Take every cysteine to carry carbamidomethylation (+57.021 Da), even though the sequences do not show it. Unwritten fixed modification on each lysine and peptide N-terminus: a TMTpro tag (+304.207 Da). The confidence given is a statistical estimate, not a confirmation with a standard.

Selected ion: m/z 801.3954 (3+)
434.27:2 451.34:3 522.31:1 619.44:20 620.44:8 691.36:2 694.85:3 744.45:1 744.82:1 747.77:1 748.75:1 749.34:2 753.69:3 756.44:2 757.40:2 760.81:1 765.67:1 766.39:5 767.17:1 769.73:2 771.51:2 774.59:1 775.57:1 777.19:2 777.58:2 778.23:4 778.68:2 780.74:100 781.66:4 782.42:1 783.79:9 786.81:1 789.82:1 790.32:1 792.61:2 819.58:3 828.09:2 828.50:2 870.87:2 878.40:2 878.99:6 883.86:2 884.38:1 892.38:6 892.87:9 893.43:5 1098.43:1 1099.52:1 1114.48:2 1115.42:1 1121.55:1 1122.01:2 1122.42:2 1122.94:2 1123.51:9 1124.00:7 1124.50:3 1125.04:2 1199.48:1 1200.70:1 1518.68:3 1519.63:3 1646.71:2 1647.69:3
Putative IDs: {"ASNTCEMTFGDQHPAK": "fairly confident"}
Molecular formula: C89[13C]14H162N24[15N]4O33S2
Monoisotopic mass: 2401.1652 Da
Mass error: -0.3 ppm
Intensity explained: 17%
Backbone bonds with an ion: 4 of 15
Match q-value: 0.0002
Species: Streptomyces formicae
Observed mass: 2401.164 Da
Marked peaks:
- y1, 451.34
- y3, 619.44
- y3 isotope, 620.44
- b13^2, 892.87
- b11, 1518.68
- b11 isotope, 1519.63
- b12, 1646.71

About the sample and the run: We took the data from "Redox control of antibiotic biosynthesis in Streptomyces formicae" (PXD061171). organism=Streptomyces formicae. Conditions of this sample: material: whole-cell biomass; medium: SFM agar; time: 5 days growth. Cleavage enzyme: trypsin. Which instrument and fragmentation? Orbitrap Eclipse and CID. Expect fragment mass errors of up to 0.5 m/z.